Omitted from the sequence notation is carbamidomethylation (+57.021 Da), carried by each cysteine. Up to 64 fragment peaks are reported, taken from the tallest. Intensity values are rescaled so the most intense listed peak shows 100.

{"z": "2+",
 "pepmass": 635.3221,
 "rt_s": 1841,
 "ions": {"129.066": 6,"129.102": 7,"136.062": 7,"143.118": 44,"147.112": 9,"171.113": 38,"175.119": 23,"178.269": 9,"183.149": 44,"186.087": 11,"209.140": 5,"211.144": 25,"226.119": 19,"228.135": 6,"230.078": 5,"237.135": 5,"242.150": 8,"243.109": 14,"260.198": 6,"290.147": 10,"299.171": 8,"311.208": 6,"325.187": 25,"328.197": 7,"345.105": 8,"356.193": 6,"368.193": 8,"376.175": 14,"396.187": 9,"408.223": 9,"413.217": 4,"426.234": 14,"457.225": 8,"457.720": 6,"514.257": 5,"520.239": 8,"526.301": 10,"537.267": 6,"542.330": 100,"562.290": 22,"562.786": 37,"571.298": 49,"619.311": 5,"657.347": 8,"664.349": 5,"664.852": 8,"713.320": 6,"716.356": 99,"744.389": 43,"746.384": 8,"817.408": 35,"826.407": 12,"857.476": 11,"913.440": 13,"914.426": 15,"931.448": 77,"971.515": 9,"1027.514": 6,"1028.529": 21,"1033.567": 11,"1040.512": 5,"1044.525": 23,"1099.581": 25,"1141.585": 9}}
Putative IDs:
1) GAPLNTPVTEDR (prob. 0.99)
Modified residues: none | Molecular formula: C53H88N16O20 | Error: -5.1 ppm | Bonds covered: 9 of 11 | Protein match: Electron transfer flavoprotein-ubiquinone oxidoreductase, mitochondrial (Etfdh, Q921G7) | Species: Mus musculus | Precursor neutral mass: 1268.630 Da | Residues whose order the peaks leave open: G1-A2, T9-E10
Explained peaks: 129.066 [b2], 175.119 [y1], 183.149 [int. PL-CO], 211.144 [int. PL], 226.119 [b3], 228.135 [int. LN], 290.147 [y2], 325.187 [int. PLN], 426.234 [int. PLNT], 457.225 [y8-H2O²⁺], 514.257 [y9-NH3²⁺], 520.239 [y4], 537.267 [b6-NH3], 562.290 [y10-H2O²⁺], 562.786 [y10-NH3²⁺], 571.298 [y10²⁺], 619.311 [y5], 716.356 [y6], 817.408 [y7], 913.440 [y8-H2O], 914.426 [y8-NH3], 931.448 [y8], 1027.514 [y9-NH3], 1044.525 [y9], 1141.585 [y10]

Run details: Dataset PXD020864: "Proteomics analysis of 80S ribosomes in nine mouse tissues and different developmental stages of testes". The origin of the sample is Mus musculus. Sample conditions: material: kidney; time: adult; extract: 80S ribosome (monosome) proteins. Digestion protease: trypsin. Instrument: Orbitrap Fusion Lumos (fragmentation by HCD).